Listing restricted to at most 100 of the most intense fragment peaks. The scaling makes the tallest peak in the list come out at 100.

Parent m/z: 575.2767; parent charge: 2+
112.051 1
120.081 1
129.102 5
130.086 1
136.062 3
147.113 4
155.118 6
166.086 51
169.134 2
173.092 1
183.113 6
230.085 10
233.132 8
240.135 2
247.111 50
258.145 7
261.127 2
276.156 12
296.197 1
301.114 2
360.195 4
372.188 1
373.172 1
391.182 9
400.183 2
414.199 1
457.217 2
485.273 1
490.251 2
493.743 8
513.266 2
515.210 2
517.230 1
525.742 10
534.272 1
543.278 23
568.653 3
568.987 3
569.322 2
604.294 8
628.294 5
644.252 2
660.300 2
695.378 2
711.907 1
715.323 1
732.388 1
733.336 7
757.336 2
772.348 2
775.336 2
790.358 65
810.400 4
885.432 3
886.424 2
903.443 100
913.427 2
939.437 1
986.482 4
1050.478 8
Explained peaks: y1 147.11, y2 276.16, y3 391.18, y4 490.25, y5 604.29, y6 733.34, y7 790.36, y8 903.44, y9 1050.48, y9++ 525.74, b2 247.11, b3 360.20, b6 660.30, y1-H2O 129.10, y1-NH3 130.09, y2-H2O 258.15, y3-H2O 373.17, y6-H2O 715.32, y7-H2O 772.35, y8-H2O 885.43, y8-NH3 886.42, y9-CH4SO 986.48, y9-CH4SO++ 493.74, y9-NH3++ 517.23, b2-CH4SO 183.11, b3-CH4SO 296.20, b7-CH4SO 695.38, b8-CH4SO 810.40, b9-CH4SO 939.44, parent-CH4SO++ 543.28, int. M[+15.9949]I-CO 233.13, int. M[+15.9949]I 261.13, int. GEN 301.11, int. GENV 400.18, int. IGEN 414.20
Putative IDs: {"VM[+15.9949]IGENVDEK": 0.99}
Monoisotopic mass: 1148.5383 Da; Precursor mass error: +0.4 ppm; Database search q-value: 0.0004; Source protein: Carbamoyl-phosphate synthase [ammonia], mitochondrial (CPS1, P31327); Location: 1282-1291; Organism: Homo sapiens; Order not fixed by the main ion series: none

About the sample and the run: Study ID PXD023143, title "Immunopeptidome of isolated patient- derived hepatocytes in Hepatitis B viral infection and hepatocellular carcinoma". The sample analysed here came from Homo sapiens. Experimental condition: extract: HLA-I bound peptides (immunoprecipitation). Sample preparation did not include digestion with a protease. Instrument: Orbitrap Fusion Lumos; fragmentation: HCD.